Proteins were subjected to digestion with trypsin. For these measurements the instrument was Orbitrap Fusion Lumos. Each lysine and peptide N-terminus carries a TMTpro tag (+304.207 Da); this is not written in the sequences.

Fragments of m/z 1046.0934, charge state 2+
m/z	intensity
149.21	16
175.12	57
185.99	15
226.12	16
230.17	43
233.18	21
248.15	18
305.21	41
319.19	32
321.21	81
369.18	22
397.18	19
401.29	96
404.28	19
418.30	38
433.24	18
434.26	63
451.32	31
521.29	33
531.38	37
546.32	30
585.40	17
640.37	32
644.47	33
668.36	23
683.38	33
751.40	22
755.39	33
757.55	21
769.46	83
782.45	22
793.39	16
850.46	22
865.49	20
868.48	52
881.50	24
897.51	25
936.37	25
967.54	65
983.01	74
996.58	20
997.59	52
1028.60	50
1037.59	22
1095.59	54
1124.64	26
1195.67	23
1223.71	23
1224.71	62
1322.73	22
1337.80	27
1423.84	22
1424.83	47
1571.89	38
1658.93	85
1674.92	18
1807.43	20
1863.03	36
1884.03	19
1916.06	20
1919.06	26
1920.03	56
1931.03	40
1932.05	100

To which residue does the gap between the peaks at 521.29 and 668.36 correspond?
Between the peaks lies a gap of 147.07, matching phenylalanine (F), for which the residue mass is 147.07.

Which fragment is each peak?
y1 (175.12), y3 (401.29), y7 (769.46), y8 (897.51), y9 (996.58), y10 (1124.64), y11 (1223.71), y13 (1423.84), b1 (434.26), b2 (521.29), b3 (668.36), b4 (755.39), b5 (868.48), b6 (967.54), b7 (1095.59), b9 (1322.73), b5-H2O (850.46), a3 (640.37), prec-NH3 2+ (1037.59), int. PGVD (369.18), whole tag (305.21)

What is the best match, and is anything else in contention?
* ESFSLVQVQPGVDIIR (confidence 99%)